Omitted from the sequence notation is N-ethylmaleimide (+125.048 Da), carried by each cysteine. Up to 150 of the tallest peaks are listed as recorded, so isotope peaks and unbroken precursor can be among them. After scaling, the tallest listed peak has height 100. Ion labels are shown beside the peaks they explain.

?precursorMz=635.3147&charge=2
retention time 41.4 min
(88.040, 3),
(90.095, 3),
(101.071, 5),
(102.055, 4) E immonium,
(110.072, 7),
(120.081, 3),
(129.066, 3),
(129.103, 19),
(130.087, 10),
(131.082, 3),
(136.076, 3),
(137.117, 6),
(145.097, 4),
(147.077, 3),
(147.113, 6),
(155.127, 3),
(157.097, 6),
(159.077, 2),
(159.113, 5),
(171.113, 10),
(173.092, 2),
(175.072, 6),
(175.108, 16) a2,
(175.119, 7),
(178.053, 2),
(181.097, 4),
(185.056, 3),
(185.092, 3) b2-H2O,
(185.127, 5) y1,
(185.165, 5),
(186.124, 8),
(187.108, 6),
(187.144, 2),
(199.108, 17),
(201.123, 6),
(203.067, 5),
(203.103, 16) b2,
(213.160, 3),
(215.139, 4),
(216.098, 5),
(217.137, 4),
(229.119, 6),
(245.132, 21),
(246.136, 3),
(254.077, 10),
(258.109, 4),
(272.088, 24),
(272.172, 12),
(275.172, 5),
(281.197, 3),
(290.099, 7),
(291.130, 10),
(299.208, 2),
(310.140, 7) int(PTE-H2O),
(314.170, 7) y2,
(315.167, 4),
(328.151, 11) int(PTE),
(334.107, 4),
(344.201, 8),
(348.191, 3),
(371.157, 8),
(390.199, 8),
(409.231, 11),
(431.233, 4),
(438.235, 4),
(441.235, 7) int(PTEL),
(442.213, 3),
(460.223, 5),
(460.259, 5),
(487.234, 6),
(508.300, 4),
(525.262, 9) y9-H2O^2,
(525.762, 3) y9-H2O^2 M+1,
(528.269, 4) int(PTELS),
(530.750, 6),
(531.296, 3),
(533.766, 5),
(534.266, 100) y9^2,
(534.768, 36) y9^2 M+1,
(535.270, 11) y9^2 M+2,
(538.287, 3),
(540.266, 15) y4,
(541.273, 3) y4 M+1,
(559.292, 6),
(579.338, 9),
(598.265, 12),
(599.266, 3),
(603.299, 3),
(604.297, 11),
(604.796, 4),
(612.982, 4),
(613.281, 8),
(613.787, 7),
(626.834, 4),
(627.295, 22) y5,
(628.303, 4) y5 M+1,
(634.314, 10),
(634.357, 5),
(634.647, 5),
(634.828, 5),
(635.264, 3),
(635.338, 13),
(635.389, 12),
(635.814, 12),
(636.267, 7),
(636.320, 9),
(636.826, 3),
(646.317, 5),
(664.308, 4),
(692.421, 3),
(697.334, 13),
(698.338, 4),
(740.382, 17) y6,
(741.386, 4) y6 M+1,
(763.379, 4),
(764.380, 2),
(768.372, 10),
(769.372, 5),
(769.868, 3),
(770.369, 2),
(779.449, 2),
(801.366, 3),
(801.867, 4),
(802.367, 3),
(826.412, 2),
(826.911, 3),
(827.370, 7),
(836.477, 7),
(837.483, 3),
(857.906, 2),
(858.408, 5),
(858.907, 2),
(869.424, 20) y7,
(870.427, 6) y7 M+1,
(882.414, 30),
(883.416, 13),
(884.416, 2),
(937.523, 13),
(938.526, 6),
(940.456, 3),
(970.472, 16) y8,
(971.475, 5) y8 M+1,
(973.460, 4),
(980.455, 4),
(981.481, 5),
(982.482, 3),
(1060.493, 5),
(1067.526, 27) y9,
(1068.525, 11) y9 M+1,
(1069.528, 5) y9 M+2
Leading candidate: TTPTELSPEER[+10.0083]
Posterior probability: 99%
Modifications: a heavy SILAC label on R11 | Formula: C46[13C]6H86N10[15N]4O22 | Intensity explained: 35% | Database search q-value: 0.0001 | From protein: Caper, isoform A (Caper, Q9VM49) | Location: 224-234 | Organism: Drosophila melanogaster | Residues whose order the peaks leave open: P8-E9

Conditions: Species sampled: Drosophila melanogaster. The study asks how the E3 ubiquitin ligase Hakai contributes to the m6A mRNA methyltransferase complex in Drosophila S2R+ cells. Proteome analyses compared Hakai-depleted cells with lacZ dsRNA control cells using SILAC forward and reverse label swaps, and label-free proteomes were acquired for control knockdowns. Sample conditions: strain: S2R+; material: cells; silac mix: Hakai knockdown (heavy) vs lacZ control knockdown (light), forward. Protein cleavage by trypsin. Instrument = Q Exactive Plus; fragmentation = HCD.